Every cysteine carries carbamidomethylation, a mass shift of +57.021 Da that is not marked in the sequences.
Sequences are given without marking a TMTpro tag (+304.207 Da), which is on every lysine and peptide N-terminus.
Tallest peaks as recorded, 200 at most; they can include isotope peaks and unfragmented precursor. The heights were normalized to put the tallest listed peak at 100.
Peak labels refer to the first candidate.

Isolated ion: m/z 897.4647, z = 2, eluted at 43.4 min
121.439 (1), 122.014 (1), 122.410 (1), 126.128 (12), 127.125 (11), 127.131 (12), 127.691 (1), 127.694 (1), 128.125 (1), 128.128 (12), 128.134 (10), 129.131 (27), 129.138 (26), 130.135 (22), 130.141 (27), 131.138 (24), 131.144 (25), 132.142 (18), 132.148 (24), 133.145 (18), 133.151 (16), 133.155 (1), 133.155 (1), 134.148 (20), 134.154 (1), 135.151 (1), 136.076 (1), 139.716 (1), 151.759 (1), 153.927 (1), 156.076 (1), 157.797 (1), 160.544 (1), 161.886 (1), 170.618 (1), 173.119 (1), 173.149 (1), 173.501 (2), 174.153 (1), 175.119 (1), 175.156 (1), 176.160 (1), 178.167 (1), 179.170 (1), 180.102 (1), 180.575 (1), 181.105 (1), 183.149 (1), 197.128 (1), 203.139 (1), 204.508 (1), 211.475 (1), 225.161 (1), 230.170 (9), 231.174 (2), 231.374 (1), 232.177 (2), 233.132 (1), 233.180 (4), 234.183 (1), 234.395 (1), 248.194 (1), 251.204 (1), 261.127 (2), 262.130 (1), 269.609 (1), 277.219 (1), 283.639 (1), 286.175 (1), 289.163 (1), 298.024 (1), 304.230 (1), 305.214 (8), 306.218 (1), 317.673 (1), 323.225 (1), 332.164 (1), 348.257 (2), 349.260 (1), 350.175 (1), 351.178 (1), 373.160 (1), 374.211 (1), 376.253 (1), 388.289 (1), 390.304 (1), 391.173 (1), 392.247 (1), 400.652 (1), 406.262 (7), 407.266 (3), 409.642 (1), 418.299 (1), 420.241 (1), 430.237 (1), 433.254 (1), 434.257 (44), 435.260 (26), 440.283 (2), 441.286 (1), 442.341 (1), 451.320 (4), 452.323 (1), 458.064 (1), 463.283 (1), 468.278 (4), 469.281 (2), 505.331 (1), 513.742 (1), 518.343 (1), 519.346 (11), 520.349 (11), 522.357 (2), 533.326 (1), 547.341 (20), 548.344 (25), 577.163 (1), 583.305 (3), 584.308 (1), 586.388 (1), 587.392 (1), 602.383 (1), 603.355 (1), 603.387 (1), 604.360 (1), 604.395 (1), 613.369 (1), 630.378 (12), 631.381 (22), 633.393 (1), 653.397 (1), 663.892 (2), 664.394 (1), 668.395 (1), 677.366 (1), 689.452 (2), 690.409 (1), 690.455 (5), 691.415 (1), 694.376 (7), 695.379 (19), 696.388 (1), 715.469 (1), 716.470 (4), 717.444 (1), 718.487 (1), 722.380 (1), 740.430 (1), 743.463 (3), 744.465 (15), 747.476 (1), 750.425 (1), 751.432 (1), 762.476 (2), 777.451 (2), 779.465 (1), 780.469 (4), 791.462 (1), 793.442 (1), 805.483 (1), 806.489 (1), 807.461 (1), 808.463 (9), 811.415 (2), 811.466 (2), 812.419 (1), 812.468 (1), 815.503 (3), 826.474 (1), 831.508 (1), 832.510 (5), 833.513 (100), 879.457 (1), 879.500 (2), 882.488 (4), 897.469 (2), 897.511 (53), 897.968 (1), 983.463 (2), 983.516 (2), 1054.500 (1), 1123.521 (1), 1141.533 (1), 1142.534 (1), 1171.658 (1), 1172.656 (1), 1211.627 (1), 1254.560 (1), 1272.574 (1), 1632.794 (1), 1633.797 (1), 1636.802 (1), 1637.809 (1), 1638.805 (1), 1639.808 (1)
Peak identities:
126.128: reporter ion
127.125: reporter ion
127.131: reporter ion
128.125: reporter ion
128.128: reporter ion
128.134: reporter ion
129.131: reporter ion
129.138: reporter ion
130.135: reporter ion
130.141: reporter ion
131.138: reporter ion
131.144: reporter ion
132.142: reporter ion
132.148: reporter ion
133.145: reporter ion
133.151: reporter ion
133.155: reporter ion
133.155: reporter ion
134.148: reporter ion
134.154: reporter ion
135.151: reporter ion
136.076: Imm-Y
305.214: whole tag
306.218: whole tag M+1
440.283: a(1)
441.286: a(1) M+1
451.320: y(1)
452.323: y(1) M+1
468.278: b(1)
469.281: b(1) M+1
505.331: y(2)-NH3
522.357: y(2)
583.305: b(2)
584.308: b(2) M+1
653.397: y(3)
668.395: a(3)
740.430: y(4)
811.415: b(4)
811.466: y(5)
812.419: b(4) M+1
812.468: y(5) M+1
897.469: precursor^2+
897.968: precursor^2+ M+1
983.463: b(6)
983.516: y(7)
1054.500: b(7)
1123.521: b(8)-H2O
1141.533: b(8)
1142.534: b(8) M+1
1211.627: y(9)
1254.560: b(9)-H2O
1272.574: b(9)
Leading candidate: YDLDGDASMAK
Confidence in the match: 90%
Modified residues: only the fixed ones | Calculated monoisotopic mass: 1792.9162 Da | Precursor mass error: -0.8 ppm | Intensity explained: 41% | Cleavages seen: 8 of 10 | Taxon: Rattus norvegicus | Observed mass: 1792.915 Da

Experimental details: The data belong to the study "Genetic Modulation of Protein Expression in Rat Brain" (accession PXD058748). The sample originates from Rattus norvegicus. Sample details: material: whole brain. Digestion enzyme: trypsin. Instrument: Orbitrap Fusion; fragmentation: HCD.